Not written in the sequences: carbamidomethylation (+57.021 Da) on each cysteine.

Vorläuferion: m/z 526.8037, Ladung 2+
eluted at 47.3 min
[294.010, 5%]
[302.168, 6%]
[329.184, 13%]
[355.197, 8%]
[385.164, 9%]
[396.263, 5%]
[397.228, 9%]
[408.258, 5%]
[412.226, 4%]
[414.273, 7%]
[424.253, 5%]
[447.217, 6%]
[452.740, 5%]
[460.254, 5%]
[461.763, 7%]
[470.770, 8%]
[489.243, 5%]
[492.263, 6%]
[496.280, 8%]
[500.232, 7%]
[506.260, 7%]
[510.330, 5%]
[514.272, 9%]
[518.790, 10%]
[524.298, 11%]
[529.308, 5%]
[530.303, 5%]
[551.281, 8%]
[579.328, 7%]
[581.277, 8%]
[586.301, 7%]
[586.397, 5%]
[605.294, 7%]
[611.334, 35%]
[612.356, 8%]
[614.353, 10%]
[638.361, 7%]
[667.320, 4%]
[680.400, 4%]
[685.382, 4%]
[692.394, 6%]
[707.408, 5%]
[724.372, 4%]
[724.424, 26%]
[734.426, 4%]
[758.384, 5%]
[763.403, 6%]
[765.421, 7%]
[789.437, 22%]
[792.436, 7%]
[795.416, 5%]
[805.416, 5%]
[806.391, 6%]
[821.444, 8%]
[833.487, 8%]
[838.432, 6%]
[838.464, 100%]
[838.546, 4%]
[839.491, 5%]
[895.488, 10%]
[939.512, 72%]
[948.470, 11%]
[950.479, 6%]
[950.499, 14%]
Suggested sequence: LTNLSLTYK [almost certain]
Modified residues: none
Matched intensity: 44%
Precursor neutral mass: 1051.593 Da
Residues whose order the peaks leave open: L6-K9
Fragment annotation:
[294.010, 5%] = unassigned
[302.168, 6%] = internal SLT
[329.184, 13%] = b(3)
[355.197, 8%] = unassigned
[385.164, 9%] = unassigned
[396.263, 5%] = unassigned
[397.228, 9%] = unassigned
[408.258, 5%] = unassigned
[412.226, 4%] = unassigned
[414.273, 7%] = unassigned
[424.253, 5%] = b(4)-H2O
[447.217, 6%] = unassigned
[452.740, 5%] = unassigned
[460.254, 5%] = unassigned
[461.763, 7%] = unassigned
[470.770, 8%] = unassigned
[489.243, 5%] = unassigned
[492.263, 6%] = unassigned
[496.280, 8%] = unassigned
[500.232, 7%] = unassigned
[506.260, 7%] = unassigned
[510.330, 5%] = unassigned
[514.272, 9%] = unassigned
[518.790, 10%] = unassigned
[524.298, 11%] = y(4)
[529.308, 5%] = b(5)
[530.303, 5%] = unassigned
[551.281, 8%] = unassigned
[579.328, 7%] = unassigned
[581.277, 8%] = unassigned
[586.301, 7%] = unassigned
[586.397, 5%] = unassigned
[605.294, 7%] = unassigned
[611.334, 35%] = y(5)
[612.356, 8%] = unassigned
[614.353, 10%] = unassigned
[638.361, 7%] = unassigned
[667.320, 4%] = unassigned
[680.400, 4%] = unassigned
[685.382, 4%] = unassigned
[692.394, 6%] = unassigned
[707.408, 5%] = y(6)-NH3
[724.372, 4%] = unassigned
[724.424, 26%] = y(6)
[734.426, 4%] = unassigned
[758.384, 5%] = unassigned
[763.403, 6%] = unassigned
[765.421, 7%] = unassigned
[789.437, 22%] = unassigned
[792.436, 7%] = unassigned
[795.416, 5%] = unassigned
[805.416, 5%] = unassigned
[806.391, 6%] = unassigned
[821.444, 8%] = y(7)-NH3
[833.487, 8%] = unassigned
[838.432, 6%] = unassigned
[838.464, 100%] = y(7)
[838.546, 4%] = unassigned
[839.491, 5%] = unassigned
[895.488, 10%] = unassigned
[939.512, 72%] = y(8)
[948.470, 11%] = unassigned
[950.479, 6%] = unassigned
[950.499, 14%] = unassigned

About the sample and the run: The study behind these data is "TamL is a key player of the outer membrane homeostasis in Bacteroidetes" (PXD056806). Source species: Flavobacterium johnsoniae. Experimental condition: medium: CYE medium. The proteins were cleaved with trypsin. MS instrument: timsTOF Pro.